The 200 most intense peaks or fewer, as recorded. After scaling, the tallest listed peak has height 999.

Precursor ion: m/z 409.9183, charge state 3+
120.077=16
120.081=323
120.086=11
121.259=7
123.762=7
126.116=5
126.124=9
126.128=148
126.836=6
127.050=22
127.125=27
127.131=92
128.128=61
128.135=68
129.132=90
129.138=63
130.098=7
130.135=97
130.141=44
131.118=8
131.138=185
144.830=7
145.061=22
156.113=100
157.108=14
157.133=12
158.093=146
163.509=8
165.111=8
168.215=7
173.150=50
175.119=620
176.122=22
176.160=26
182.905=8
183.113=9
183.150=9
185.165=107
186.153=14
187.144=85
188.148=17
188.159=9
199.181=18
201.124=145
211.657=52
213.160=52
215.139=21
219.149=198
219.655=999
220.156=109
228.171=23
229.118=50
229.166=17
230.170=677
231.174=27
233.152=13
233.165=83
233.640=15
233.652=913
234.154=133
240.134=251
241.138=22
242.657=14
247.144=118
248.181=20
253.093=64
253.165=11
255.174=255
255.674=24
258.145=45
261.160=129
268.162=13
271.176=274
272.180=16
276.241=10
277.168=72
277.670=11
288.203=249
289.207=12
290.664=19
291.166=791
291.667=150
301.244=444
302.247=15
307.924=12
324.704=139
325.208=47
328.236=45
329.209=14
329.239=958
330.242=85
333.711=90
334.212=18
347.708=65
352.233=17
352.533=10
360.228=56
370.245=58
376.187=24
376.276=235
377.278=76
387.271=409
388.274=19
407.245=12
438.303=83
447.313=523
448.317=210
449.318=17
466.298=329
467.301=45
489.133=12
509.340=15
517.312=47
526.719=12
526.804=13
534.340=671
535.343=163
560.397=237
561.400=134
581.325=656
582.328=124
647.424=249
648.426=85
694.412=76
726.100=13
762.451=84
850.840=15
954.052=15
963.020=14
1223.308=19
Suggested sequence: [TMT6plex]-VHDLFVLR
P(correct): 99%
Runners-up: none close
Elemental formula: C55[13C]4H95N14[15N]O13
Mass error: -0.6 ppm
Share of listed intensity explained: 71%
Bond coverage: 7 of 7
From protein: Huntingtin (HTT, P42858)
Location: 1546-1553
Organism: Homo sapiens
Observed mass: 1226.733 Da
Order not shown by the fragments: none
Labelled peaks:
120.081 → immonium F
126.116 → tag reporter
126.124 → tag reporter
126.128 → tag reporter
127.125 → tag reporter
127.131 → tag reporter
128.128 → tag reporter
128.135 → tag reporter
129.132 → tag reporter
129.138 → tag reporter
130.135 → tag reporter
130.141 → tag reporter
131.138 → tag reporter
157.108 → y1-H2O
158.093 → y1-NH3
175.119 → y1
176.122 → y1 isotope
185.165 → int VL-CO
201.124 → int DL-CO
213.160 → int VL
219.149 → int FV-CO
229.118 → int DL
230.170 → tag ion
231.174 → tag ion isotope
233.165 → int LF-CO
233.652 → b2++
234.154 → b2++ isotope
247.144 → int FV
253.093 → int HD
261.160 → int LF
271.176 → y2-NH3
272.180 → y2-NH3 isotope
288.203 → y2
289.207 → y2 isotope
291.166 → b3++
291.667 → b3++ isotope
301.244 → a1
302.247 → a1 isotope
329.239 → b1
330.242 → b1 isotope
347.708 → b4++
360.228 → int LFV
370.245 → y3-NH3
376.187 → int DLF
387.271 → y3
388.274 → y3 isotope
438.303 → a2
466.298 → b2
467.301 → b2 isotope
517.312 → y4-NH3
534.340 → y4
535.343 → y4 isotope
581.325 → b3
582.328 → b3 isotope
647.424 → y5
648.426 → y5 isotope
694.412 → b4
762.451 → y6

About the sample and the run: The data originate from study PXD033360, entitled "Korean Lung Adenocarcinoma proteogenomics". The sample was prepared from Homo sapiens. The peptides result from digestion with trypsin. Data were collected with HCD fragmentation on Q Exactive.